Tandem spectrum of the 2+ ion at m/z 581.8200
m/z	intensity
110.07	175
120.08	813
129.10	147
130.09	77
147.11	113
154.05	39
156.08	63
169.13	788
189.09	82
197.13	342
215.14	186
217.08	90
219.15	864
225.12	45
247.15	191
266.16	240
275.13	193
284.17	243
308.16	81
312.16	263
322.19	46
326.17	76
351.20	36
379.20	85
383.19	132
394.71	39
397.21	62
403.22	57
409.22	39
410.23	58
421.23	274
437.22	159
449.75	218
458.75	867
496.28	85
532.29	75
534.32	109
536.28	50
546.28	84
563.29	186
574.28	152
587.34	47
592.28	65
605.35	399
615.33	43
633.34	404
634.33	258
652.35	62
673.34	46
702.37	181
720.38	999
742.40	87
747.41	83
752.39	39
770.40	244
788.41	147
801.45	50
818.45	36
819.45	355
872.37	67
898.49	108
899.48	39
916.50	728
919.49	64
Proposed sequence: VFPVDALHHK
Est. probability: 99%
From protein: DNA polymerase subunit gamma-2 (POLG2, Q9UHN1)
Protein positions: 125-134
Organism: Homo sapiens
Observed mass: 1161.625 Da
Stretches of unproven order: none
Interpreted peaks: Imm-H = 110.07; Imm-F = 120.08; y1-H2O = 129.10; y1-NH3 = 130.09; y1 = 147.11; int. PV-CO = 169.13; int. PV = 197.13; a2 = 219.15; b2 = 247.15; y2-H2O = 266.16; int. HH = 275.13; y2 = 284.17; int. PVD = 312.16; int. ALH = 322.19; int. PVDA = 383.19; y3-H2O = 403.22; y7(2+) = 410.23; y3 = 421.23; int. DALH = 437.22; y8-H2O(2+) = 449.75; y8(2+) = 458.75; int. PVDAL = 496.28; y9(2+) = 532.29; y4 = 534.32; y5 = 605.35; int. PVDALH = 633.34; y6-H2O = 702.37; y6 = 720.38; y7 = 819.45; y8-H2O = 898.49; y8-NH3 = 899.48; y8 = 916.50

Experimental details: The sample was obtained from Homo sapiens. Fragmented using HCD.